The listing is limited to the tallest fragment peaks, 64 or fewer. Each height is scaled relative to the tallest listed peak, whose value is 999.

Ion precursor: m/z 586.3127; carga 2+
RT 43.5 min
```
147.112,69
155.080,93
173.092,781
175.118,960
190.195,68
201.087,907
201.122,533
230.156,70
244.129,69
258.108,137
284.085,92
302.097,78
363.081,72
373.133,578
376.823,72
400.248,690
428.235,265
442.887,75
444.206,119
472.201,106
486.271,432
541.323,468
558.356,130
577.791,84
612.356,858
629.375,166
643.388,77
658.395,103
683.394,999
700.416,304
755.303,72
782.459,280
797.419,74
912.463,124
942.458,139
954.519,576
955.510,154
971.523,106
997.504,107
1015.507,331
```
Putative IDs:
  AEGDVAALNRR - 0.99
Mods: none | Chemical formula: C47H82N18O17 | Error: +0.3 ppm | Intensity explained: 81% | Source protein: Tropomyosin alpha-4 chain (TPM4, P67936) | Residues: 45-55 | Species: Homo sapiens | Neutral mass: 1170.611 Da
Fragment matches: a2 173.092, y1 175.118, b2 201.087, b3 258.108, int. EGD-H2O 284.085, int. EGD 302.097, b4 373.133, y7++ 400.248, y3-NH3 428.235, a5 444.206, b5 472.201, y9++ 486.271, y4-NH3 541.323, y4 558.356, p-NH3++ 577.791, y5-NH3 612.356, y5 629.375, y6-NH3 683.394, y6 700.416, y7-NH3 782.459, y9-NH3 954.519, y9 971.523, b10 997.504

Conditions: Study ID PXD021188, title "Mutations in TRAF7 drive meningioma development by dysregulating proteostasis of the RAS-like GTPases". Origin (species): Homo sapiens. Experimental condition: material: primary meningeal cells; extract: tryptic digest, total proteome. The digest was prepared with trypsin. Instrument for these spectra: Q Exactive HF.